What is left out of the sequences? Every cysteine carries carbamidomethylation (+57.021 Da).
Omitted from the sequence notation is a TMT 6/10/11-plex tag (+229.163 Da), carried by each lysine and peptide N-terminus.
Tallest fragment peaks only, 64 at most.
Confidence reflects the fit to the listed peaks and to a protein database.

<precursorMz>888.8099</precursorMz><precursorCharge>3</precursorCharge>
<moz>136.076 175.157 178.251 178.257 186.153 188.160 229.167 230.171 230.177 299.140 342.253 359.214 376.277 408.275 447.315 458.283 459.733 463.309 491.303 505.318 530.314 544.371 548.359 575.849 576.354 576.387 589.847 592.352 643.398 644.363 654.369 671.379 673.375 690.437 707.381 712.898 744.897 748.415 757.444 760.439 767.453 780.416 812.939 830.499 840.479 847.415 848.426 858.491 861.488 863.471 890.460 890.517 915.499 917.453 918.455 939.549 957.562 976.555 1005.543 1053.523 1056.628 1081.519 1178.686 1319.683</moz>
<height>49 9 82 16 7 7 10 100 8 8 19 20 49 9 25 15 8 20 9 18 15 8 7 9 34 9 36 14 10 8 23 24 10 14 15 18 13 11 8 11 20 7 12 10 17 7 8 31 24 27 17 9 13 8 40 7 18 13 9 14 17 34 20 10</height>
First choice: VKEFSEYM(+15.99)AEIGVDESK, secure, 98%
Elemental formula: C110[13C]12H193N22[15N]3O38S; Monoisotopic mass: 2663.3973 Da; Protein match: Glycolate oxidase iron-sulfur subunit (Dhaf_4384, B8FVI7); Residues: 279-295
Identified fragments:
y_1: 376.277
y_2: 463.309
y_3: 592.352
y_4: 707.381
y_6: 863.471
y_7: 976.555
b_3²⁺: 408.275
b_6: 1178.686
b_6²⁺: 589.847
b_7²⁺: 671.379
b_8²⁺: 744.897
b_9²⁺: 780.416
immonium Y: 136.076
intact tag: 230.171
Probably mixed in: ATQLGGTVVAM(+15.99)SDSNGYIYDK (3+), giving y_2 491.303, b_3 530.314, b_4 643.398, y_3 654.369, b_6 757.444, y_4 767.453, b_7 858.491, b_8 957.562, b_9 1056.628

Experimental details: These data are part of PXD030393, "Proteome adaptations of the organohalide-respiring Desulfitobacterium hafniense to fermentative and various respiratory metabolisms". Taxonomy: Desulfitobacterium hafniense DCB-2. Sample details: strain: DCB-2; material: cells; extract: OFF-Gel peptide fraction; fraction: 01. The proteins underwent trypsin digestion. MS instrument: Orbitrap Fusion Lumos | fragmentation: HCD.